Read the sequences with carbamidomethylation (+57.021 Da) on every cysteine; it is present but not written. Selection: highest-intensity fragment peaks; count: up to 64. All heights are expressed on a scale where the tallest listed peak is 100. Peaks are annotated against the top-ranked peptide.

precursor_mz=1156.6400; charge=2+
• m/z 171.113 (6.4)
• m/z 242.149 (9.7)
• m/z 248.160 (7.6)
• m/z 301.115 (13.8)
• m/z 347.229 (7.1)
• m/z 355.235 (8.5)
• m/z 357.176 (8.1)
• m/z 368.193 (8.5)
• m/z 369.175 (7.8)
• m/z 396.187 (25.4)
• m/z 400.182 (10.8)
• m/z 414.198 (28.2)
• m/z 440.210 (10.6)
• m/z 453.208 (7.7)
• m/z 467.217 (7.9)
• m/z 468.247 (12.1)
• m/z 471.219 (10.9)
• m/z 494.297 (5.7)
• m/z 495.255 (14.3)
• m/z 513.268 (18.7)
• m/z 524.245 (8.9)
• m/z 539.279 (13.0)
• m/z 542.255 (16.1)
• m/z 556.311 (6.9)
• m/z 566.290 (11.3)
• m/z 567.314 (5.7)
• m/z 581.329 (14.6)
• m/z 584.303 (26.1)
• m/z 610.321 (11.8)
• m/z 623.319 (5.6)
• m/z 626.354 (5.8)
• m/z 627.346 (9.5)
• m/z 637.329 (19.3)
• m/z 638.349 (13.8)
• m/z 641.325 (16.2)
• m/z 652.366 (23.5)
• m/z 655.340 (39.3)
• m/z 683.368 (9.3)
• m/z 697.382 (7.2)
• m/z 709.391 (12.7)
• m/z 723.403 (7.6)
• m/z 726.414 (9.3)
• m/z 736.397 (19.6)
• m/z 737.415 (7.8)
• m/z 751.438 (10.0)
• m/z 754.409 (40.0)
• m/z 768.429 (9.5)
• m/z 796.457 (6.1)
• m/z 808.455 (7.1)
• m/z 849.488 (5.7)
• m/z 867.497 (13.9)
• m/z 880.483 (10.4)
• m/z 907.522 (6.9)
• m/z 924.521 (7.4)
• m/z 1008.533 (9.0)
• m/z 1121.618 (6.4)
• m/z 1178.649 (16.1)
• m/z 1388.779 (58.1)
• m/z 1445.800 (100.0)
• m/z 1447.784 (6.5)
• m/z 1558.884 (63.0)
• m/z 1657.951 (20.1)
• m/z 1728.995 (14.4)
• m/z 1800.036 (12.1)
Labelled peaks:
ion	m/z
b2	171.113
b3	242.149
y2	248.160
internal GAGD	301.115
y3	347.229
internal AAVL	355.235
internal QEV	357.176
b5-H2O	396.187
b5	414.198
y4	494.297
b6-H2O	495.255
b6	513.268
a7	556.311
b7-H2O	566.290
y5	581.329
b7	584.303
a8	627.346
b8-H2O	637.329
internal PLGLQE	638.349
y6	652.366
b8	655.340
y14^2	723.403
a9	726.414
b9-H2O	736.397
y7	751.438
b9	754.409
b10-H2O	849.488
b10	867.497
y8	880.483
b11	924.521
y9	1008.533
y10	1121.618
y11	1178.649
y13	1388.779
y14	1445.800
y15	1558.884
y16	1657.951
y17	1728.995
y18	1800.036
Best candidate: LGAGDVAAVLGPLGLQEVASFVTK (0.99)
Precursor error: -5.7 ppm; Protein match: Thiamine-triphosphatase (THTPA, Q9BU02); Location: 101-124; Protein's organism: Homo sapiens; Order not shown by the fragments: L1-G2, G4-D5, P12-L13, T23-K24

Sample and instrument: The analysed material came from Homo sapiens. The method of fragmentation was HCD.